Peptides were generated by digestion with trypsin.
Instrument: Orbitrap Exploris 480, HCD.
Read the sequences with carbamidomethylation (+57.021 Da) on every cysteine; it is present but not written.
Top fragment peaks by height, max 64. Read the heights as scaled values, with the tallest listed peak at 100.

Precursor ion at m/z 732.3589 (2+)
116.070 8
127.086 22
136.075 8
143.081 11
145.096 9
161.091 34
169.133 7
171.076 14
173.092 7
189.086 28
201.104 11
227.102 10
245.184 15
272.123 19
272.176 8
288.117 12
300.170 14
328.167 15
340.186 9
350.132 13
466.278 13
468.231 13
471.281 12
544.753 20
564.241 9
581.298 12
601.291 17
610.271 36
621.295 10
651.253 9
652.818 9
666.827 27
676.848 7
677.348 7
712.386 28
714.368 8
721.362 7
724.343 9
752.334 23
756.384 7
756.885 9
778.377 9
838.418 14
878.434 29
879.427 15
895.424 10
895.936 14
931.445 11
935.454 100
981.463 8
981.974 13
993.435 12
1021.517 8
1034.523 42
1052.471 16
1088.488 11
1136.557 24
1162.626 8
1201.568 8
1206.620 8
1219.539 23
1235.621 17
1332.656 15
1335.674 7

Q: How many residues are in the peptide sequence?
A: It has 14 residues.

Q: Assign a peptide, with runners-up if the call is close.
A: MPVDTAHPGSPELI
ID confidence: almost certain

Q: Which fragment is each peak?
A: b12²⁺ = 610.271, y7 = 712.386, b13²⁺ = 666.827, y11 = 1136.557, b7 = 752.334, b12 = 1219.539, y12 = 1235.621, y13 = 1332.656, y2 = 245.184, b3 = 328.167, a3 = 300.170, int DTA = 288.117, y4 = 471.281, b10 = 993.435, a2 = 201.104, int PVDTAH = 621.295, a7 = 724.343, int PEL = 340.186, y10 = 1021.517

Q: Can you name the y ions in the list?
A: y2, y4, y7, y10, y11, y12 and y13.